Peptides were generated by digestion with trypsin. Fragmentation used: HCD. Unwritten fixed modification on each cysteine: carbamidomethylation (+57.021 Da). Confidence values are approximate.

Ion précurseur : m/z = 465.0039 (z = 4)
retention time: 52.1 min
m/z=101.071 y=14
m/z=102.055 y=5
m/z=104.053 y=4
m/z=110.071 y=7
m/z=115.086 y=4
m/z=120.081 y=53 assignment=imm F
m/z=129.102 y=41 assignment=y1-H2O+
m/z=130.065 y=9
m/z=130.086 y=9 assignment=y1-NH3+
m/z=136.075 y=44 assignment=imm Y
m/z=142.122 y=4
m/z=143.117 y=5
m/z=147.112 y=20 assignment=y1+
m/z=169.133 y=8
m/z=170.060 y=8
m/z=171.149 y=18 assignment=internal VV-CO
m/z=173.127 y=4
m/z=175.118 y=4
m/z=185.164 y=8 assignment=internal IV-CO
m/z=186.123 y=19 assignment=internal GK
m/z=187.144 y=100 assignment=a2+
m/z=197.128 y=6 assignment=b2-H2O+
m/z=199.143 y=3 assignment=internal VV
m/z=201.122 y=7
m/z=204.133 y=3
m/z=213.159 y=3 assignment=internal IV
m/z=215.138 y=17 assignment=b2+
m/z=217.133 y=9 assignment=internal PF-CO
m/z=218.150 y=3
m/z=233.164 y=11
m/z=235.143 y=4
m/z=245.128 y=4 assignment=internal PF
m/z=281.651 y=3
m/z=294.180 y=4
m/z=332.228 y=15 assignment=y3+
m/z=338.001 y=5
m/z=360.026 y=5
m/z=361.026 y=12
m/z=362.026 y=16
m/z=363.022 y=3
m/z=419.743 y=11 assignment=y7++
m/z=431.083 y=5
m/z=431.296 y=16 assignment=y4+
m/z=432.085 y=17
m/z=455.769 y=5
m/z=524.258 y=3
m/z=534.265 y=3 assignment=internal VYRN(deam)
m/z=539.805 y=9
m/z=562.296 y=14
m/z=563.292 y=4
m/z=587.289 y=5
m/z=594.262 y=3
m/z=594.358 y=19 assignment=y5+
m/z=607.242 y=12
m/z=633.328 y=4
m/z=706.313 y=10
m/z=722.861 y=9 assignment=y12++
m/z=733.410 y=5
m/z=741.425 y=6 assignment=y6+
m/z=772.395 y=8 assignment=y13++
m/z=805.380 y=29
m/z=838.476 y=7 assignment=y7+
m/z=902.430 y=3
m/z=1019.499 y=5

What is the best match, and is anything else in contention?
TIVVYRN(deam)GDPFYVGKK - near certain, 99%

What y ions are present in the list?
y1, y3, y4, y5, y6, y7, y12 and y13.

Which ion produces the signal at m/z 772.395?
The identity of the m/z 772.395 peak is y13++: the last 13 residues (VYRNGDPFYVGKK), charge 2+.

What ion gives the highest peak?
You are looking at a2+ at m/z 187.144, which corresponds to the first 2 residues (TI), charge 1+, minus CO.

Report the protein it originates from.
Doublecortin domain-containing protein 2C (DCDC2C, A8MYV0), residues 17 to 32.